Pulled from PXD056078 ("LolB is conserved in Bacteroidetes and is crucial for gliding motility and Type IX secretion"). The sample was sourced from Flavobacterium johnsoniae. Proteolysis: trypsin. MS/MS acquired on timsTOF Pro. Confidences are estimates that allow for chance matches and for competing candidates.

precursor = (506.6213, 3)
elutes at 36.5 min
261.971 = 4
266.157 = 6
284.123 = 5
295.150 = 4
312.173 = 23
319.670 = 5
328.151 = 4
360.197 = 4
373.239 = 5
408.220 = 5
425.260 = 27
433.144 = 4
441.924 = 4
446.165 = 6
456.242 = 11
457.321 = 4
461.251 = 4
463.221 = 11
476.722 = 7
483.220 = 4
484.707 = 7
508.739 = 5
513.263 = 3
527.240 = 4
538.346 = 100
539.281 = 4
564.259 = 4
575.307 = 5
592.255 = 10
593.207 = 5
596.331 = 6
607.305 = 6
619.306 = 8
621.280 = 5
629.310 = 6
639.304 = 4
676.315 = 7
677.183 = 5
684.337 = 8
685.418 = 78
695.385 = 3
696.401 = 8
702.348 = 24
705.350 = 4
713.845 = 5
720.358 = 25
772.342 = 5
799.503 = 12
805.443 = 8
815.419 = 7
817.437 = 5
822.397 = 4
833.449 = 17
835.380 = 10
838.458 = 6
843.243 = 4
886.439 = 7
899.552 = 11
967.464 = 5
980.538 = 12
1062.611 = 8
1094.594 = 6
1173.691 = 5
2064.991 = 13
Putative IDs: {"KPTEYTLFLLHR": "confident, 99%"}
Modifications: none; Chemical formula: C72H112N18O18; Error: +1.2 ppm; Matched intensity: 58%; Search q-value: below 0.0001; Source protein: Immunity protein 30 domain-containing protein (Fjoh_0899, A5FLJ1); Protein's organism: Flavobacterium johnsoniae; Measured neutral mass: 1516.842 Da; Residues the ladder does not order: P2-T3, H11-R12
Identified fragments:
538.346,y_4
685.418,y_5
425.260,y_3
720.358,b_6
702.348,b_6-H2O
312.173,y_2
833.449,b_7
899.552,y_7
456.242,b_4
805.443,a_7
1062.611,y_8
619.306,b_5
815.419,b_7-H2O
596.331,y_9++
408.220,b_7-H2O++
328.151,internal PTE
705.350,internal PTEYTL
295.150,y_2-NH3
695.385,y_11++